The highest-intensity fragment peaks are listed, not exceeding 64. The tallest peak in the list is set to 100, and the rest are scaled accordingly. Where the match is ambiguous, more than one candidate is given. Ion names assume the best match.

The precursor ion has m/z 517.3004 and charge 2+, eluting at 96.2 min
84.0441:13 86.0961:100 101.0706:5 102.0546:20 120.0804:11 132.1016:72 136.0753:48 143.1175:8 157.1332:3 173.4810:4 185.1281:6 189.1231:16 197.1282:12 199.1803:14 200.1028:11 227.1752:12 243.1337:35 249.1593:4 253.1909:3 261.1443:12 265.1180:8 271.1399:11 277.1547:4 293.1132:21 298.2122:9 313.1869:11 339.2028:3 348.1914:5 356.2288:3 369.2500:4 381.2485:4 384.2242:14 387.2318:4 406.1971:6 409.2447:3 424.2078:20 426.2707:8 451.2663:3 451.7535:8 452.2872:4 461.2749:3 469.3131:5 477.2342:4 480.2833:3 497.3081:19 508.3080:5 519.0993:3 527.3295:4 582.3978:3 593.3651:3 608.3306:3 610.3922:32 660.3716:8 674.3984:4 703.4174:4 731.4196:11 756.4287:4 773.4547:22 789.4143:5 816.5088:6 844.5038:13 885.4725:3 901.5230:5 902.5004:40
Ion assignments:
84.0441 E-H2O immonium
86.0961 L/I immonium
101.0706 Q immonium
102.0546 E immonium
132.1016 y1
136.0753 Y immonium
157.1332 internal LA-CO
185.1281 internal LA
199.1803 a2
200.1028 internal AQ
227.1752 b2
243.1337 y2-H2O
249.1593 internal LY-CO
261.1443 y2
265.1180 internal YE-CO
271.1399 internal AQA
277.1547 internal LY
293.1132 internal YE
298.2122 b3
313.1869 internal LAQ
348.1914 internal ALY
384.2242 internal LAQA
406.1971 y3-H2O
409.2447 b4-NH3
424.2078 y3
426.2707 b4
469.3131 a5
477.2342 internal ALYE
480.2833 b5-NH3
497.3081 b5
582.3978 a6
593.3651 b6-NH3
608.3306 y5
610.3922 b6
756.4287 b7-NH3
773.4547 b7
789.4143 y7-H2O
885.4725 b8-NH3
902.5004 b8
Candidate peptides:
1) ILAQALYEL (confidence 0.99)
Monoisotopic mass: 1032.5855 Da
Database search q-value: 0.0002
Source protein: Squalene monooxygenase (SQLE, Q14534)
Observed mass: 1032.586 Da
Order taken from the database: none

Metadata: Sample organism: Homo sapiens. Recorded for this sample: run type: fraction series; strain: SK-N-MC expressing HLA-A*02:01; material: cells; health: Ewing sarcoma; treatment: interferon gamma; dose: 100 IU/mL; time: 24 h; extract: HLA class I peptides (bb7.2 immunoprecipitation); fraction: 1. Peptides analyzed as is, no protease digest. Precursors were fragmented using HCD; instrument: Orbitrap Fusion.